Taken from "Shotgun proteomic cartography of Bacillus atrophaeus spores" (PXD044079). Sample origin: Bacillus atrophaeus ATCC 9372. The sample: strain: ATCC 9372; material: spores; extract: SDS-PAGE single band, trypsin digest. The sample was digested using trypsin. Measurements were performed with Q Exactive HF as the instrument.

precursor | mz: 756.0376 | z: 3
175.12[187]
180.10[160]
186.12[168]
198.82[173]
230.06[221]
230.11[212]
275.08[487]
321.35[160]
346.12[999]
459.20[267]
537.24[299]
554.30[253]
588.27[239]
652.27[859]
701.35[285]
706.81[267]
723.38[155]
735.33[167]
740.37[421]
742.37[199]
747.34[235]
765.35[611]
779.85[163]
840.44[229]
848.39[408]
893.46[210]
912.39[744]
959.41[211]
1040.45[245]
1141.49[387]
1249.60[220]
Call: C(cam)NALGKPVITATQM(ox)LDSM(ox)QR [high]
Modifications: carbamidomethylation on C1, oxidation on M14 and oxidation on M18
Precursor mass error: -0.3 ppm
Matched intensity: 71%
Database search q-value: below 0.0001
From protein: Pyruvate kinase (BATR1942_12375, A0ABM5M011)
Species: Bacillus atrophaeus
Precursor neutral mass: 2265.091 Da
Order not fixed by the main ion series: C1-N2, G5-V8, I9-A11, S17-Q19
Annotated peaks: 175.12 = y1; 537.24 = y4; 652.27 = y5; 765.35 = y6; 912.39 = y7; 1040.45 = y8; 1141.49 = y9; 275.08 = b2; 346.12 = b3; 459.20 = b4; 840.44 = b8; 588.27 = y5-CH4SO; 747.34 = y6-H2O; 848.39 = y7-CH4SO; 554.30 = b11-H2O²⁺; 742.37 = b14-H2O²⁺; 186.12 = int(GK); 230.11 = int(TQ)